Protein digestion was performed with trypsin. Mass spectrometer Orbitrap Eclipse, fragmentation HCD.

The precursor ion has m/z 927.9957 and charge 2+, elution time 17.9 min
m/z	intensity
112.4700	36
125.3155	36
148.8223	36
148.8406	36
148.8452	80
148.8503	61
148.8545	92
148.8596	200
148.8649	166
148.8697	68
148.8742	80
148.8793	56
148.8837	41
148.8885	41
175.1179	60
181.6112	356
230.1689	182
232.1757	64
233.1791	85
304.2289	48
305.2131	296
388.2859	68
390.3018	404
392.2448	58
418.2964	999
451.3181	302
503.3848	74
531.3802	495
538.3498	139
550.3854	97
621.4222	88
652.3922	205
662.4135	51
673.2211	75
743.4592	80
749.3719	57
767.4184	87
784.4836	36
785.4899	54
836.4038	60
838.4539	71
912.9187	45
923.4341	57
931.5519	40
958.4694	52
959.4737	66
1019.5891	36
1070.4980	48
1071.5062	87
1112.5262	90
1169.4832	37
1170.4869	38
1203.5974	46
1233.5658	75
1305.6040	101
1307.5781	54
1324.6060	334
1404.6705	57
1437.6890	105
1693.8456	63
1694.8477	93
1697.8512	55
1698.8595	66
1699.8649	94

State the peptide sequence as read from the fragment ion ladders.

In neutral form, the 2+ precursor at m/z 927.9957 has a mass of 1853.977 Da.

Beginning at water plus a proton (19.018), read the y ions from the C-terminus:
y1 451.3181: +432.3003 = K(+304.21)
y2 538.3498: +87.0317 = S
y3 652.3922: +114.0424 = N
y4 767.4184: +115.0262 = D
y5 838.4539: +71.0355 = A
y7 1112.5262: +274.0723 = a gap, perhaps C(+57.02) + N
y9 1324.6060: +212.0798 = a gap, perhaps D + P
y10 1437.6890: +113.0830 = L/I
MH+ - last y ion: 417.30 = L/I with the terminal +304.21

b ions: N-terminus first, starting mass one proton (1.007):
b1 418.2964: +417.2891 = L/I with the terminal +304.21
b2 531.3802: +113.0838 = L/I
b4 743.4592: +212.0790 = a gap, perhaps D + P
b 1203.5974: +460.1382 = residues left unassigned
b 1404.6705: +201.0731 = a gap, perhaps N + S
Delta mass, final b ion to full peptide (MH+ minus water): 432.30 = K(+304.21)

Result: (tmtpro)-LL[gap 212.0790][gap 274.0723]ADNSK(tmtpro), incomplete where a mass is shown. Leu and Ile weigh the same, so both are written L.

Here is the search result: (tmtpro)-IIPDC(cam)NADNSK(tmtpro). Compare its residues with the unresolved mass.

The gap of 212.0790 is PD, calculated 212.080.
The gap of 274.0723 is C(cam)N, calculated 274.074.
Whole peptide: calculated 1853.980 Da, measured 1853.977.

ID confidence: almost certain
Matched peaks:
- 305.2131: tag ion
- 390.3018: a1
- 418.2964: b1
- 451.3181: y1
- 503.3848: a2
- 531.3802: b2
- 538.3498: y2
- 652.3922: y3
- 673.2211: int PDC(cam)NAD
- 743.4592: b4
- 767.4184: y4
- 838.4539: y5
- 1112.5262: y7
- 1203.5974: b8
- 1307.5781: y9-NH3
- 1324.6060: y9
- 1404.6705: b10
- 1437.6890: y10